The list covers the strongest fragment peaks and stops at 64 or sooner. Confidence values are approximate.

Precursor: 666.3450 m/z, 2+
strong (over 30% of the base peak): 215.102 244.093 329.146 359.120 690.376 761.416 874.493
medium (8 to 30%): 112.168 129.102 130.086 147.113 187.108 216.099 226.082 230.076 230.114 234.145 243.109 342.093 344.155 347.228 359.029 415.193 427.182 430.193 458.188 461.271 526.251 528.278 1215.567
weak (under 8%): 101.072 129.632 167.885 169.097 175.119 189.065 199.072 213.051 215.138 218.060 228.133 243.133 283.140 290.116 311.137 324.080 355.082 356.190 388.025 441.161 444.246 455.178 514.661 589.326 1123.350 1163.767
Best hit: VDNEIATQNLSK (firm, 99%)
Modified residues: none
Chemical formula: C55H94N16O22
Error: +1.9 ppm
Measured neutral mass: 1330.675 Da
Residues the ladder does not order: V1-D2
Fragment assignments:
101.072	imm(Q)
129.102	y1-H2O
130.086	y1-NH3
147.113	y1
187.108	a2
215.102	b2
215.138	int EI-CO
216.099	int NE-CO
226.082	int NE-H2O
228.133	int NL
230.076	int DN
230.114	int TQ
234.145	y2
243.109	int QN
243.133	int EI
244.093	int NE
311.137	b3-H2O
329.146	b3
344.155	int TQN
347.228	y3
356.190	int QNL
359.120	int DNE
415.193	int ATQN
430.193	a4
441.161	b4-NH3
444.246	y4-NH3
458.188	b4
461.271	y4
589.326	y5
690.376	y6
761.416	y7
874.493	y8

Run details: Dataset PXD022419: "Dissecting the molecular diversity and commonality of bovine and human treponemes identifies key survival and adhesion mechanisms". The proteins were cleaved with trypsin. Acquisition was done on Q Exactive.